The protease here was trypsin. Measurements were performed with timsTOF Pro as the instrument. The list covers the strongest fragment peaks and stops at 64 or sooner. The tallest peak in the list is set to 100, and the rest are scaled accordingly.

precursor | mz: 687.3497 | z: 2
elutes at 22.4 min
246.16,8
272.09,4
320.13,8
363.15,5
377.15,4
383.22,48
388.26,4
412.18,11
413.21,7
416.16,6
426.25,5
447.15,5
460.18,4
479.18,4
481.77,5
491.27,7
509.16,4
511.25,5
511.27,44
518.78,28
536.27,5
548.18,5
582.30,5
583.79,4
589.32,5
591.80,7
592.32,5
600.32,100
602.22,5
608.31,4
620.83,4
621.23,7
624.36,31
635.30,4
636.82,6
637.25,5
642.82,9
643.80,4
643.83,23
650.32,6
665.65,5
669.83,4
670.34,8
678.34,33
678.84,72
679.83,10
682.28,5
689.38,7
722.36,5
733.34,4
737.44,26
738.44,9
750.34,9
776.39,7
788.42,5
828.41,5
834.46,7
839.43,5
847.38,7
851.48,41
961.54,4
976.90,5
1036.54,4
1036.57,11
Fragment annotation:
mz,ion
246.16,y2+ +AR
383.22,y3+ +H
511.27,y4+ +Q
624.36,y5+ +L
737.44,y6+ +L
851.48,y7+ +N
426.25,y7++
1036.57,y9+ +GQ
518.78,y9++
600.32,y10++ +Y
643.83,y11++ +S
637.25,b6+
750.34,b7+ +L
834.46,y7-NH3+
591.80,y10-NH3++
320.13,b3-H2O+
377.15,b4-H2O+
678.34,prec-H2O++
678.84,prec-NH3++
413.21,internal GQNL
Likeliest peptide: SSYGQNLLQHAR 99%
Modified residues: none
Elemental formula: C58H92N20O19
Theoretical neutral mass: 1372.6848 Da
Matched intensity: 68%
Precursor neutral mass: 1372.685 Da